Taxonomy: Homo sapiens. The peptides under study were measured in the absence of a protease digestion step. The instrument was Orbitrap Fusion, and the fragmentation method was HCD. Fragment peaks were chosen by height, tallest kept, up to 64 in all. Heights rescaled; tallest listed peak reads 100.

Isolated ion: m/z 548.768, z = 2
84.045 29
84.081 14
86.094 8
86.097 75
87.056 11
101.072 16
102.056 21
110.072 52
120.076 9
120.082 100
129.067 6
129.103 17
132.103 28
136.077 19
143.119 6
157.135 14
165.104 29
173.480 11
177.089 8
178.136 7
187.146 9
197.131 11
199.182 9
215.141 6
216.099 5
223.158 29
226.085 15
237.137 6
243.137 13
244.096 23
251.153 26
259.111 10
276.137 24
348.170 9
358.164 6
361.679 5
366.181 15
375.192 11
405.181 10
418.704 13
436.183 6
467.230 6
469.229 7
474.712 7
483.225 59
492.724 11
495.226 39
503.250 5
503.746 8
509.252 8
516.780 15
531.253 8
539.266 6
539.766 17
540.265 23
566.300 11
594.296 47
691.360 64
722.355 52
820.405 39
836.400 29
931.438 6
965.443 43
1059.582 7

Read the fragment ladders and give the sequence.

The uncharged mass of the precursor at m/z 548.768 (2+) is 1095.521 Da.

y ladder (C-terminus first), start = water + proton (19.018):
y1 132.103: +113.085 = L/I
y3 375.192: +243.089 = possibly D + Q, or E + N, or G + W
y4 503.250: +128.058 = Q
Last y ion to MH+: 593.28 = an unassigned stretch

Start at 1.007 (a proton) and follow the b series from the N-terminus:
b2 251.153: +250.146 = possibly H + L/I
b3 366.181: +115.028 = D
b4 495.226: +129.045 = E
b5 594.296: +99.070 = V
b6 722.355: +128.059 = Q
b7 836.400: +114.045 = N
b8 965.443: +129.043 = E
Mass difference, last b ion to MH+ minus H2O: 113.08 = L/I

The steps fix {250.146}DEVQNEL, where a mass stands for residues that they leave open. Each L may be isoleucine.

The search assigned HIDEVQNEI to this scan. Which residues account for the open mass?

- HI: calculated 250.143, observed 250.146
The peptide's calculated mass is 1095.520 Da.

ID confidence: 99%
Annotated peaks: 132.103 y1; 375.192 y3; 503.250 y4; 251.153 b2; 366.181 b3; 495.226 b4; 594.296 b5; 722.355 b6; 361.679 b6^2; 836.400 b7; 418.704 b7^2; 965.443 b8; 483.225 b8^2; 243.137 y2-H2O; 358.164 y3-NH3; 348.170 b3-H2O; 474.712 b8-NH3^2; 223.158 a2; 467.230 a4; 566.300 a5; 539.766 parent-H2O^2; 540.265 parent-NH3^2; 216.099 int(NE-CO); 226.085 int(NE-H2O); 244.096 int(NE); 84.045 immonium E-H2O; 86.097 immonium L/I; 87.056 immonium N; 101.072 immonium Q; 102.056 immonium E; 110.072 immonium H